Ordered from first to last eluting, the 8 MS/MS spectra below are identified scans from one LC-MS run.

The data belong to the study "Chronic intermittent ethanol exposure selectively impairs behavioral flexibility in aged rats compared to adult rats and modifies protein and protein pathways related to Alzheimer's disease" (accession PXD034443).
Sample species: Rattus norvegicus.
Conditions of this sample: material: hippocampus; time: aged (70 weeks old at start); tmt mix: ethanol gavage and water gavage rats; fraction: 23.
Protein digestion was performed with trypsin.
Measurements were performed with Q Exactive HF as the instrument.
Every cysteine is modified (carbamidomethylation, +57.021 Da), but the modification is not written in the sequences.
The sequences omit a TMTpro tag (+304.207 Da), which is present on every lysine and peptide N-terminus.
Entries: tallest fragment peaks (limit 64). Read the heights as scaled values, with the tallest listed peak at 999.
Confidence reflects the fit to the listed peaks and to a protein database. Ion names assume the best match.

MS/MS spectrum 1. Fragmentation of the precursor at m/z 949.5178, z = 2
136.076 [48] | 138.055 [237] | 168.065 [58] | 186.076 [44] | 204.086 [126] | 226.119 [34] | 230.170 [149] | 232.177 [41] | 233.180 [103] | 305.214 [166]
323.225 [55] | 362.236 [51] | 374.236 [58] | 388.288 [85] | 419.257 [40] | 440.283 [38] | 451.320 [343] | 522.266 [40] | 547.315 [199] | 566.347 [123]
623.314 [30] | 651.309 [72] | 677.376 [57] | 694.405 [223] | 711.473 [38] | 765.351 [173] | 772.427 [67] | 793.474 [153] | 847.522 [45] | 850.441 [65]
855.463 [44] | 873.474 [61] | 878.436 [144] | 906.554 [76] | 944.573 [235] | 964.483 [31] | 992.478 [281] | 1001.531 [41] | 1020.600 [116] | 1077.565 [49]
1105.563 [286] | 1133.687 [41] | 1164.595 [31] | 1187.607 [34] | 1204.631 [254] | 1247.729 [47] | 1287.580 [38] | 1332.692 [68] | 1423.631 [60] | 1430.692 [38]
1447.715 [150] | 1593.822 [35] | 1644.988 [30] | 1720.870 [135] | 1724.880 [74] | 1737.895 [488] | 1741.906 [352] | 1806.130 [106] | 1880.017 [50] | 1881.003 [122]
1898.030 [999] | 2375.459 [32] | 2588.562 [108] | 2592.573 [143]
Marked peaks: 451.320 -> y1 +K | 566.347 -> y2 +D | 694.405 -> y3 +Q | 793.474 -> y4 +V | 906.554 -> y5 +L | 1020.600 -> y6 +N | 1133.687 -> y7 +L | 1247.729 -> y8 +N | 362.236 -> b1 +G | 522.266 -> b2 +C | 651.309 -> b3 +E | 765.351 -> b4 +N | 878.436 -> b5 +L | 992.478 -> b6 +N | 1105.563 -> b7 +L | 1204.631 -> b8 +V | 1332.692 -> b9 +Q | 1447.715 -> b10 +D | 677.376 -> y3-NH3 | 1187.607 -> b8-NH3 | 1430.692 -> b10-NH3 | 623.314 -> a3 | 850.441 -> a5 | 964.483 -> a6 | 1077.565 -> a7 | 1898.030 -> precursor | 305.214 -> whole tag
Call: GCENLNLVQDK
Certainty: almost certain, 99%
Runners-up: none close
Molecular formula: C68[13C]14H138N18[15N]4O26S
Theoretical neutral mass: 1897.0224 Da
Precursor mass error: -0.7 ppm
Share of listed intensity explained: 53%
Bonds covered: 10 of 10
Protein: Nuclear FMR1 interacting protein 2 (Nufip2, D3ZC82)
Residues the ladder does not order: none

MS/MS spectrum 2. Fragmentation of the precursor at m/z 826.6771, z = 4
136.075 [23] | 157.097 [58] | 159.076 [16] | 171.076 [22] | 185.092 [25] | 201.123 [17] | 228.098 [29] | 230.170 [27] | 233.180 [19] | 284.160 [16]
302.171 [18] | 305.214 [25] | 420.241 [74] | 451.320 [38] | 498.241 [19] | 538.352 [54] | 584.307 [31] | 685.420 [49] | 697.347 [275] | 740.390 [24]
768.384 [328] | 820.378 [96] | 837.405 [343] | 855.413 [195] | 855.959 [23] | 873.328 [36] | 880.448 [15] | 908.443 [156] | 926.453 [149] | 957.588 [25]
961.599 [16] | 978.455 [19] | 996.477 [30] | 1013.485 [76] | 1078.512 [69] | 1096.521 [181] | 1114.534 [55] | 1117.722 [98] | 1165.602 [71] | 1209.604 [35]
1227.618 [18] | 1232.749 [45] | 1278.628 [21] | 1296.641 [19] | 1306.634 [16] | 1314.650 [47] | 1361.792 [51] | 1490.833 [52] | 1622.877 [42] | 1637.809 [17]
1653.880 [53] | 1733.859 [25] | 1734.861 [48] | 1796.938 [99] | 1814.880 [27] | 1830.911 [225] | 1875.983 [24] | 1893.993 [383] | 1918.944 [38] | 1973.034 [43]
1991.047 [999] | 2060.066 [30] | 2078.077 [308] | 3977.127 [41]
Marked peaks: 451.320 -> y1 +K | 538.352 -> y2 +S | 685.420 -> y3 +F | 1117.722 -> y4 +K | 1232.749 -> y5 +D | 1361.792 -> y6 +E | 1490.833 -> y7 +E | 420.241 -> b1 +D | 697.347 -> b3 +YN | 768.384 -> b4 +A | 855.413 -> b5 +S | 926.453 -> b6 +A | 1013.485 -> b7 +S | 1114.534 -> b8 +T | 1227.618 -> b9 +I | 1314.650 -> b10 +S | 1973.034 -> y12-NH3 | 2060.066 -> y13-NH3 | 837.405 -> b5-H2O | 908.443 -> b6-H2O | 1096.521 -> b8-H2O | 1209.604 -> b9-H2O | 1296.641 -> b10-H2O | 740.390 -> a4 | 157.097 -> internal SP-CO | 159.076 -> internal AS | 185.092 -> internal SP | 201.123 -> internal IS | 284.160 -> internal STI-H2O | 302.171 -> internal STI | 136.075 -> imm Y | 305.214 -> whole tag
Call: DYNASASTISPPSSMEEDKFSK
Certainty: almost certain, 99%
Runners-up: none close
Molecular formula: C125[13C]21H230N28[15N]6O49S
Theoretical neutral mass: 3302.6798 Da
Precursor mass error: -0.2 ppm
Share of listed intensity explained: 47%
Bonds covered: 16 of 21
Protein: Microtubule-associated protein 1B (Map1b, P15205)
Residues the ladder does not order: Y2-N3, P11-M15

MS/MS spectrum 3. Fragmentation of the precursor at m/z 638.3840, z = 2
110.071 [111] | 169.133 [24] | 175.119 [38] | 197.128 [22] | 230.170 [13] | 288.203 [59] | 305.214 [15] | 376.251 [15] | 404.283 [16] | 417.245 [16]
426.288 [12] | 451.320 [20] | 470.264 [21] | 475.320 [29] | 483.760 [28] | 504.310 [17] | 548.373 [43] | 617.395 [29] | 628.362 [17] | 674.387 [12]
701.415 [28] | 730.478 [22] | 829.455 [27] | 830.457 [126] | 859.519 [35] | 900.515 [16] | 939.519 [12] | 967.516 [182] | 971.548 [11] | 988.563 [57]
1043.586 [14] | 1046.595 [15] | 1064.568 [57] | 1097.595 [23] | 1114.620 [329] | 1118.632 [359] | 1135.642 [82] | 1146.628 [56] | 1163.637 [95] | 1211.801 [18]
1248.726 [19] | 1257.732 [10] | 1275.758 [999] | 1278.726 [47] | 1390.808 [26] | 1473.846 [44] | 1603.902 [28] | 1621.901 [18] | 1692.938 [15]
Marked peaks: 175.119 -> y1 +R | 288.203 -> y2 +L | 417.245 -> y3 +E | 900.515 -> y7 | 376.251 -> b1 +A | 504.310 -> b2 +Q | 617.395 -> b3 +L | 730.478 -> b4 +L | 859.519 -> b5 +E | 988.563 -> b6 +E | 1275.758 -> precursor | 305.214 -> whole tag
Call: AQLLEELR
Certainty: highly likely, 90%
Runners-up: none close
Molecular formula: C50[13C]7H99N13[15N]2O17
Theoretical neutral mass: 1274.7519 Da
Precursor mass error: +1.2 ppm
Share of listed intensity explained: 40%
Bonds covered: 7 of 7
Protein: PNKD metallo-beta-lactamase domain containing (Pnkd, D3ZXB0)
Residues the ladder does not order: none

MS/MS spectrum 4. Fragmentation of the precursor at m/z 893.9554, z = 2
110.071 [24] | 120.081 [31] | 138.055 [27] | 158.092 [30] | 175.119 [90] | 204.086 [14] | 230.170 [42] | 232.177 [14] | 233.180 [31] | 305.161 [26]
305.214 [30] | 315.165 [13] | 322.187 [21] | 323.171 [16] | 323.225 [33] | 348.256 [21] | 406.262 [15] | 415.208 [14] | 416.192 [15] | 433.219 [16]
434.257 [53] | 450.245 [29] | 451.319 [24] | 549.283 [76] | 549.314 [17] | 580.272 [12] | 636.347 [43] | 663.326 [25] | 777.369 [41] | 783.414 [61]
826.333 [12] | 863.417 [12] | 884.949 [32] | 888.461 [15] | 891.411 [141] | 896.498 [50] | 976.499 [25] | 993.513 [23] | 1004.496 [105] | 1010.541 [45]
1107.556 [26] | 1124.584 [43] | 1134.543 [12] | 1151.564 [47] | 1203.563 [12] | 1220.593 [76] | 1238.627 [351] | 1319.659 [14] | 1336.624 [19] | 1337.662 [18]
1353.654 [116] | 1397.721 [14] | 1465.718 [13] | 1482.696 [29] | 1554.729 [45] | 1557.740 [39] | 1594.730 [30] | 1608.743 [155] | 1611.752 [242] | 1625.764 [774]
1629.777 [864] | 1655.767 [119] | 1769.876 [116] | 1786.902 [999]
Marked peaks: 175.119 -> y1 +R | 322.187 -> y2 +F | 450.245 -> y3 +Q | 549.314 -> y4 +V | 636.347 -> y5 +S | 783.414 -> y6 +F | 896.498 -> y7 +L | 1010.541 -> y8 +N | 1124.584 -> y9 +N | 1238.627 -> y10 +N | 1353.654 -> y11 +D | 434.257 -> b1 +E | 549.283 -> b2 +D | 663.326 -> b3 +N | 777.369 -> b4 +N | 891.411 -> b5 +N | 1004.496 -> b6 +L | 1151.564 -> b7 +F | 1337.662 -> b9 +SV | 1465.718 -> b10 +Q | 158.092 -> y1-NH3 | 305.161 -> y2-NH3 | 433.219 -> y3-NH3 | 993.513 -> y8-NH3 | 1107.556 -> y9-NH3 | 1336.624 -> y11-NH3 | 1134.543 -> b7-NH3 | 1220.593 -> b8-H2O | 1319.659 -> b9-H2O | 406.262 -> a1 | 863.417 -> a5 | 976.499 -> a6 | 884.949 -> precursor-H2O++ | 1786.902 -> precursor | 315.165 -> internal SVQ | 120.081 -> imm F | 305.214 -> whole tag
Call: EDNNNLFSVQFR
Certainty: almost certain, 99%
Runners-up: none close
Molecular formula: C72[13C]7H120N20[15N]2O25
Theoretical neutral mass: 1785.8971 Da
Precursor mass error: -0.5 ppm
Share of listed intensity explained: 50%
Bonds covered: 11 of 11
Protein: Presequence protease, mitochondrial (Pitrm1, A0A0G2K6D5)
Residues the ladder does not order: none

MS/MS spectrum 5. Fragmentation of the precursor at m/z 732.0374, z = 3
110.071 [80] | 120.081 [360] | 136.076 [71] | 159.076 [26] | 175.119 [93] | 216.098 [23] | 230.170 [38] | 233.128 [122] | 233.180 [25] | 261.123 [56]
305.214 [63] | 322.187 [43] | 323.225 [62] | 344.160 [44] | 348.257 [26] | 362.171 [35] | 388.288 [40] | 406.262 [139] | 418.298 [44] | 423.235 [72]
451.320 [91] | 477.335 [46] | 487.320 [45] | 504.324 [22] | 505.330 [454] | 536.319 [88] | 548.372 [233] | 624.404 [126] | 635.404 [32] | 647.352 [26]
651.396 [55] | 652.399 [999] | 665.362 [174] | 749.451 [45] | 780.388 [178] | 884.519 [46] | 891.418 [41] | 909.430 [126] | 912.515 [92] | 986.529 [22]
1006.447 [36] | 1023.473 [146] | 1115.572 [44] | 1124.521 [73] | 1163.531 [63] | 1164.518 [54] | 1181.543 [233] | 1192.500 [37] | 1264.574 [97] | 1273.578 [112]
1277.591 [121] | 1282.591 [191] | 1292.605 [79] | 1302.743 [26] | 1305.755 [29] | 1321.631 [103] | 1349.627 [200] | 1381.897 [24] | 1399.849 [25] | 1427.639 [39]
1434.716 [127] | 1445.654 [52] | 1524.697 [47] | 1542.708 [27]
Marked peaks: 175.119 -> y1 +R | 322.187 -> y2 +F | 423.235 -> y3 +T | 536.319 -> y4 +L | 665.362 -> y5 +E | 780.388 -> y6 +D | 909.430 -> y7 +E | 1023.473 -> y8 +N | 1124.521 -> y9 +T | 1181.543 -> y10 +G | 1282.591 -> y11 +T | 1445.654 -> y12 +Y | 1542.708 -> y13 +P | 406.262 -> b1 +T | 505.330 -> b2 +V | 652.399 -> b3 +F | 749.451 -> b4 +P | 912.515 -> b5 +Y | 647.352 -> y5-H2O | 891.418 -> y7-H2O | 1006.447 -> y8-NH3 | 1163.531 -> y10-H2O | 1164.518 -> y10-NH3 | 1264.574 -> y11-H2O | 1427.639 -> y12-H2O | 1524.697 -> y13-H2O | 487.320 -> b2-H2O | 477.335 -> a2 | 624.404 -> a3 | 884.519 -> a5 | 159.076 -> internal TG | 216.098 -> internal TN | 233.128 -> internal PY-CO | 261.123 -> internal PY | 344.160 -> internal PYT-H2O | 362.171 -> internal PYT | 120.081 -> imm F | 136.076 -> imm Y | 305.214 -> whole tag
Call: TVFPYTGTNEDELTFR
Certainty: almost certain, 99%
Runners-up: none close
Molecular formula: C93[13C]7H149N21[15N]2O32
Theoretical neutral mass: 2193.0915 Da
Precursor mass error: -0.5 ppm
Share of listed intensity explained: 73%
Bonds covered: 15 of 15
Protein: CD2-associated protein (Cd2ap, F1LRS8)
Residues the ladder does not order: none

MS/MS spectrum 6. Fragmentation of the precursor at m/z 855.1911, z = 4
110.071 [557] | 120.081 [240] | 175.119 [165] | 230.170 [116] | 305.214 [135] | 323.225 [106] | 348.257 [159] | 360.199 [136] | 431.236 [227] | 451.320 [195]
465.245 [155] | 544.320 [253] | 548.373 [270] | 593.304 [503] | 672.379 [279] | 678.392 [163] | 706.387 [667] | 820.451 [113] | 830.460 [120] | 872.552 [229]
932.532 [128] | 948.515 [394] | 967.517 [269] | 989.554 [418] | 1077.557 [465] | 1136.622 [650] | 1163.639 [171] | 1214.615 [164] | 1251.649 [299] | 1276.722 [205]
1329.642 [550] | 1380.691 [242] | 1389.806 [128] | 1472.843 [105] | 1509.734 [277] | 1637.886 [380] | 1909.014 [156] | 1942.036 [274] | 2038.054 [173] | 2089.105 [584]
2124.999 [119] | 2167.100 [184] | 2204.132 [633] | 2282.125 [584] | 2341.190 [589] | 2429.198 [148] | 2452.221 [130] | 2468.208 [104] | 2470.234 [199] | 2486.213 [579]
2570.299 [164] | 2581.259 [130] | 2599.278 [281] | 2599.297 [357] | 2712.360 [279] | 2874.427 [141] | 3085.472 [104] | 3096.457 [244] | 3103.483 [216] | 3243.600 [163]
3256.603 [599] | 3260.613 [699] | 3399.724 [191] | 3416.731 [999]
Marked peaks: 175.119 -> y1 +R | 360.199 -> y3 +GQ | 431.236 -> y4 +A | 544.320 -> y5 +L | 672.379 -> y6 +Q | 932.532 -> y8 +LF | 989.554 -> y9 +G | 1136.622 -> y10 +F | 1251.649 -> y11 +D | 1380.691 -> y12 +E | 1509.734 -> y13 +E | 1942.036 -> y14 +K | 2089.105 -> y15 +F | 2204.132 -> y16 +D | 2341.190 -> y17 +H | 2470.234 -> y18 +E | 2599.278 -> y19 +E | 2712.360 -> y20 +L | 465.245 -> b1 +C | 593.304 -> b2 +Q | 706.387 -> b3 +I | 948.515 -> b5 +LE | 1077.557 -> b6 +E | 1214.615 -> b7 +H | 1329.642 -> b8 +D | 1909.014 -> b10 +FK | 2038.054 -> b11 +E | 2167.100 -> b12 +E | 2282.125 -> b13 +D | 2429.198 -> b14 +F | 2486.213 -> b15 +G | 2599.297 -> b16 +L | 2874.427 -> b18 +FQ | 2452.221 -> y18-H2O | 2468.208 -> b15-H2O | 678.392 -> a3 | 110.071 -> imm H | 120.081 -> imm F | 305.214 -> whole tag
Call: CQILEEHDFKEEDFGLFQLAGQR
Certainty: almost certain, 99%
Runners-up: none close
Molecular formula: C140[13C]14H235N35[15N]4O46S
Theoretical neutral mass: 3416.7320 Da
Precursor mass error: +1.0 ppm
Share of listed intensity explained: 67%
Bonds covered: 21 of 22
Protein: FKBP-associated protein, isoform CRA_a (Glmn, A6KPI8)
Residues the ladder does not order: G21-Q22

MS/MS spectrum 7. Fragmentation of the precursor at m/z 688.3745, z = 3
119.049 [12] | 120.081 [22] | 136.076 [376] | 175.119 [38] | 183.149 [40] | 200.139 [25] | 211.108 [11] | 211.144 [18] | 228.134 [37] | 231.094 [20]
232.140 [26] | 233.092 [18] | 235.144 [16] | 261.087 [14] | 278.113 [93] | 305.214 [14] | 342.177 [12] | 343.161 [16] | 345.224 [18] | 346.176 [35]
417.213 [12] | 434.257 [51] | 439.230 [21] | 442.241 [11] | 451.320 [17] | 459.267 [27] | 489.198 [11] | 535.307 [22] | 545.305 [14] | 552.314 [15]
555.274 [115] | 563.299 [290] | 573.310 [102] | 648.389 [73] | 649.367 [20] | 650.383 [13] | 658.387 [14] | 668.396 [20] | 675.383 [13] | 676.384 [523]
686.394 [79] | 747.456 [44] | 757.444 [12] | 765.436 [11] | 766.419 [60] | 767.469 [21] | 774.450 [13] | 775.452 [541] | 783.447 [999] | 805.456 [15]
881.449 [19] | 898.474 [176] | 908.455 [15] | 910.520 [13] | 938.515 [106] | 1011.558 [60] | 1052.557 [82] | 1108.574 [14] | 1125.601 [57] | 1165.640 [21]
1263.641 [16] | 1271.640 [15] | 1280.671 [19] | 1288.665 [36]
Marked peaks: 175.119 -> y1 +R | 232.140 -> y2 +G | 345.224 -> y3 +L | 459.267 -> y4 +N | 573.310 -> y5 +N | 686.394 -> y6 +L | 783.447 -> y7 +P | 898.474 -> y8 +D | 1011.558 -> y9 +L | 1125.601 -> y10 +N | 1288.665 -> y11 +Y | 434.257 -> b1 +E | 563.299 -> b2 +E | 676.384 -> b3 +I | 775.452 -> b4 +V | 938.515 -> b5 +Y | 1052.557 -> b6 +N | 1165.640 -> b7 +L | 1280.671 -> b8 +D | 442.241 -> y4-NH3 | 766.419 -> y7-NH3 | 881.449 -> y8-NH3 | 1108.574 -> y10-NH3 | 1271.640 -> y11-NH3 | 757.444 -> b4-H2O | 1263.641 -> b8-NH3 | 535.307 -> a2 | 648.389 -> a3 | 747.456 -> a4 | 910.520 -> a5 | 183.149 -> internal PL-CO | 200.139 -> internal NL-CO | 211.144 -> internal PL | 228.134 -> internal NL | 278.113 -> internal YN | 342.177 -> internal LNN | 343.161 -> internal NLD | 439.230 -> internal PLNN | 552.314 -> internal PLNNL | 136.076 -> imm Y | 305.214 -> whole tag
Call: EEIVYNLDPLNNLGR
Certainty: almost certain, 99%
Runners-up: none close
Molecular formula: C85[13C]7H148N22[15N]2O29
Theoretical neutral mass: 2062.1020 Da
Precursor mass error: -0.1 ppm
Share of listed intensity explained: 90%
Bonds covered: 14 of 14
Residues the ladder does not order: none

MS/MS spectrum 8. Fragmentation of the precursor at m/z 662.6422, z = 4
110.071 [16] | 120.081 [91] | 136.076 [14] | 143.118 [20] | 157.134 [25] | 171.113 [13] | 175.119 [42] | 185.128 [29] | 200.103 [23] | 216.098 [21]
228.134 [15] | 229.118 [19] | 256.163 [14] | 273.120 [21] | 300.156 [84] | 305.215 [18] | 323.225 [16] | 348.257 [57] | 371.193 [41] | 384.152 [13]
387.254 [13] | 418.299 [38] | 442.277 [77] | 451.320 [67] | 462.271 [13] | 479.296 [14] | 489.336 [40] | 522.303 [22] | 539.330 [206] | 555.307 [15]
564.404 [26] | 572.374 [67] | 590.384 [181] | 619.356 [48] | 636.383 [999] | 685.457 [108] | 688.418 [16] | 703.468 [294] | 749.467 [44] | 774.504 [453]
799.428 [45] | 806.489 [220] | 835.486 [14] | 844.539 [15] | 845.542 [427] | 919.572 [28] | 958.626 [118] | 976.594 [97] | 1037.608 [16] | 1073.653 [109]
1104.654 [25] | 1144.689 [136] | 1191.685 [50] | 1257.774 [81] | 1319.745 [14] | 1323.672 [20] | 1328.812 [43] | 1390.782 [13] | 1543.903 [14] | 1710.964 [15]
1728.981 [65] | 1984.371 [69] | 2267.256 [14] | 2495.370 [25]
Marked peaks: 175.119 -> y1 +R | 442.277 -> y4 +PAV | 539.330 -> y5 +P | 636.383 -> y6 +P | 749.467 -> y7 +L | 806.489 -> y8 +G | 919.572 -> y9 +L | 976.594 -> y10 +G | 1104.654 -> y11 +Q | 1191.685 -> y12 +S | 1319.745 -> y13 +Q | 1390.782 -> y14 +A | 418.299 -> b1 +L | 489.336 -> b2 +A | 590.384 -> b3 +T | 703.468 -> b4 +L | 774.504 -> b5 +A | 845.542 -> b6 +A | 958.626 -> b7 +L | 1073.653 -> b8 +D | 1144.689 -> b9 +A | 1257.774 -> b10 +L | 1328.812 -> b11 +A | 1543.903 -> b13 +QS | 1728.981 -> b15 +QG | 522.303 -> y5-NH3 | 619.356 -> y6-NH3 | 572.374 -> b3-H2O | 685.457 -> b4-H2O | 1710.964 -> b15-H2O | 143.118 -> internal GL-CO | 157.134 -> internal LA-CO | 171.113 -> internal GL | 185.128 -> internal LA | 200.103 -> internal AQ | 216.098 -> internal QS | 228.134 -> internal GLG | 229.118 -> internal LD | 256.163 -> internal LAA | 273.120 -> internal SQG | 300.156 -> internal ALD | 371.193 -> internal AALD | 462.271 -> internal PPPAV | 305.215 -> whole tag
Call: LATLAALDALAQSQGLGLPPPAVR
Certainty: almost certain, 99%
Runners-up: none close
Molecular formula: C113[13C]7H204N30[15N]2O34
Theoretical neutral mass: 2646.5393 Da
Precursor mass error: +0.1 ppm
Share of listed intensity explained: 89%
Bonds covered: 21 of 23
Protein: Cullin-associated NEDD8-dissociated protein 2 (Cand2, Q9R0L4)
Residues the ladder does not order: P21-V23